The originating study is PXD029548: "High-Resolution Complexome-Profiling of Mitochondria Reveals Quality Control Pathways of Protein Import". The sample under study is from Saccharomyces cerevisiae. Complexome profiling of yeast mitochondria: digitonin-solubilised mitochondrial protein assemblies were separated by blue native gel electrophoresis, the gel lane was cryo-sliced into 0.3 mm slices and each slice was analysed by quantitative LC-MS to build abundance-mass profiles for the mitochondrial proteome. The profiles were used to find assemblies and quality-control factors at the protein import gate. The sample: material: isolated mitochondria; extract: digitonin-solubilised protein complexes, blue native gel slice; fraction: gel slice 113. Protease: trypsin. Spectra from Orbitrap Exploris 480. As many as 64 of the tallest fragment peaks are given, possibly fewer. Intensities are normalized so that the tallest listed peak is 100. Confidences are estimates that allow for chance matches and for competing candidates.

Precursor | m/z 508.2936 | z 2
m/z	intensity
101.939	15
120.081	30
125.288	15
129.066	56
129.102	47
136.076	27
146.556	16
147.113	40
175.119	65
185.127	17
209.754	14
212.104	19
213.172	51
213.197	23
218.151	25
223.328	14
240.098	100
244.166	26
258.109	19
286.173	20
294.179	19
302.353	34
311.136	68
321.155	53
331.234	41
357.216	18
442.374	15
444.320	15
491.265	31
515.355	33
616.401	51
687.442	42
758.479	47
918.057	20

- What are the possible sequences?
  EQAATALLAK (confident, 99%)

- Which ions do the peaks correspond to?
  129.10 y(1)-H2O; 147.11 y(1); 185.13 int AL; 218.15 y(2); 240.10 b(2)-H2O; 258.11 b(2); 311.14 b(3)-H2O; 331.23 y(3); 357.22 int ATAL; 444.32 y(4); 515.36 y(5); 616.40 y(6); 687.44 y(7); 758.48 y(8)